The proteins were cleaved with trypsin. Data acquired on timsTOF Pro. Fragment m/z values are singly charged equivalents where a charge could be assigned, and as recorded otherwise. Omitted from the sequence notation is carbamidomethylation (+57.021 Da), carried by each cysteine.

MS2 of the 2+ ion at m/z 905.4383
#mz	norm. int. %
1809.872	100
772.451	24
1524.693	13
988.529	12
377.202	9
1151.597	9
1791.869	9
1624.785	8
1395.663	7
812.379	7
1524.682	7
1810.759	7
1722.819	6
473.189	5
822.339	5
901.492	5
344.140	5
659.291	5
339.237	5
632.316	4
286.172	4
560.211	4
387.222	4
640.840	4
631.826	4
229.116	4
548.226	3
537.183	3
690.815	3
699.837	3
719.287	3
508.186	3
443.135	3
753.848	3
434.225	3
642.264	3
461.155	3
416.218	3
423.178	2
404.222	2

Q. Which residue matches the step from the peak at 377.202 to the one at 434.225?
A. The two peaks differ by 57.023; this matches glycine (G), residue mass 57.021.

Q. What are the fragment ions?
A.
377.202  y3 +TEK
434.225  y4 +G
772.451  y7 +PLK
901.492  y8 +E
988.529  y9 +S
1151.597  y10 +Y
1395.663  y12 +DE
1524.693  y13 +E
812.379  y14++ +V
1722.819  y15 +V
286.172  b3 +SVV
659.291  b6 +EDE
822.339  b7 +Y
416.218  y4-H2O
631.826  y11-H2O++
632.316  y11-NH3++
753.848  y13-H2O++
1809.872  parent
339.237  internal PLK
344.140  internal VED

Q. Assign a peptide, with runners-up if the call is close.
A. SVVEDEYSEPLKGTEK 99%

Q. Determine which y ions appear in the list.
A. y3, y4, y7, y8, y9, y10, y12, y13, y14 and y15.